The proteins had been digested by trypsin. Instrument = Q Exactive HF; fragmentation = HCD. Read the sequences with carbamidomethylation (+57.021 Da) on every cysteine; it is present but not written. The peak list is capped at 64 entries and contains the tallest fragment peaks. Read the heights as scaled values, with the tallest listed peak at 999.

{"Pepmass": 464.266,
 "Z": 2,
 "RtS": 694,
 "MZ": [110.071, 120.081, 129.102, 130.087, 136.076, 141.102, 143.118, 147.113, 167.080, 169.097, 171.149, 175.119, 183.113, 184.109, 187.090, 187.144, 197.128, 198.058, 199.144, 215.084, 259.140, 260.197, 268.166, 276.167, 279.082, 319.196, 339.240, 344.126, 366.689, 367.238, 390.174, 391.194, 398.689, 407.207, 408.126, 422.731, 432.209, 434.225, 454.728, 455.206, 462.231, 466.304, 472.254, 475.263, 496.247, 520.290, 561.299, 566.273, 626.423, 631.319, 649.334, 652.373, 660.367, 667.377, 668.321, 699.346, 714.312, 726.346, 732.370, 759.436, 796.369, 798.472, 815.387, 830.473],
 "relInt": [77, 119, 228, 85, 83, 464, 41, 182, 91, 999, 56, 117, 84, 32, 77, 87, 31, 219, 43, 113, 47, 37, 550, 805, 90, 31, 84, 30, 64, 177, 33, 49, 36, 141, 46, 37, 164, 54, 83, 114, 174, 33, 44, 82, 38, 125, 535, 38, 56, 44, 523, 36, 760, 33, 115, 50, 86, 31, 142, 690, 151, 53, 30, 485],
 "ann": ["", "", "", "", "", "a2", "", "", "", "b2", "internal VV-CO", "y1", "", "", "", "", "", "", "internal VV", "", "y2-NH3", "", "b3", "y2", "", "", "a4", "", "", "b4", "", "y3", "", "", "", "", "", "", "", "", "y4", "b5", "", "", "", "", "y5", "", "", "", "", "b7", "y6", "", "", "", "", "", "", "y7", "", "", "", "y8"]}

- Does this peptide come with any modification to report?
  No, there is none to report.

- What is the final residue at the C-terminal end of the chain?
  That is arginine (R).

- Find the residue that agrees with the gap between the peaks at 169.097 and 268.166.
  Difference 99.069, in line with valine (V) (residue mass 99.068).

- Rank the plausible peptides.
  PAVVVADTR, 0.99

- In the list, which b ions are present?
  b2, b3, b4, b5 and b7.

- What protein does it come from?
  Tr-type G domain-containing protein (F2P81_005812, A0A6A4TET7), residues 1315 to 1323; the same sequence is also encoded elsewhere (other genes: 3).